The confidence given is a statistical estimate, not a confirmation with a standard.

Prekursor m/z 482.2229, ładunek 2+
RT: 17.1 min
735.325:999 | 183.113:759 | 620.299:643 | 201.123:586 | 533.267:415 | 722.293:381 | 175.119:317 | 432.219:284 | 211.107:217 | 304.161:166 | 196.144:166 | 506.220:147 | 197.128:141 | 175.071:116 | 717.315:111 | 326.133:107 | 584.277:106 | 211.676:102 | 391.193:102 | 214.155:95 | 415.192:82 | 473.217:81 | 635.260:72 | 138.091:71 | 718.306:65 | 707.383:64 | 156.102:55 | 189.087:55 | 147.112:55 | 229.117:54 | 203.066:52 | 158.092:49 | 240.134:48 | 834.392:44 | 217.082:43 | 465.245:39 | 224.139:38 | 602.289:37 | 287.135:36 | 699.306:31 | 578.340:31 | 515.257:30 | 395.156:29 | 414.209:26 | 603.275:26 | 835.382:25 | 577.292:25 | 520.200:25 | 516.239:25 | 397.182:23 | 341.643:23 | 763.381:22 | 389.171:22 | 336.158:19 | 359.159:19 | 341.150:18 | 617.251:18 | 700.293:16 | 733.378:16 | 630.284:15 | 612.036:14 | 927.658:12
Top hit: QISEDSER
Probability: 99%
Other contenders: none
Modifications: none
Monoisotopic mass: 962.4305 Da
Explained intensity: 20%
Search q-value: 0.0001
Protein: Msx2-interacting protein (Spen, Q62504)
Position in protein: 1265-1272
Neutral mass: 962.431 Da
Residues whose order the peaks leave open: none
Fragment ions:
m/z 158.09: y1-NH3
m/z 175.12: y1
m/z 214.16: a2
m/z 224.14: b2-H2O
m/z 287.14: y2-NH3
m/z 304.16: y2
m/z 391.19: y3
m/z 473.22: p-H2O^2+
m/z 506.22: y4
m/z 617.25: y5-H2O
m/z 635.26: y5
m/z 722.29: y6
m/z 835.38: y7

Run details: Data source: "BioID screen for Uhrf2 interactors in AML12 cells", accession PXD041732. The sample originates from Mus musculus. The protease here was trypsin. Spectra from Q Exactive HF.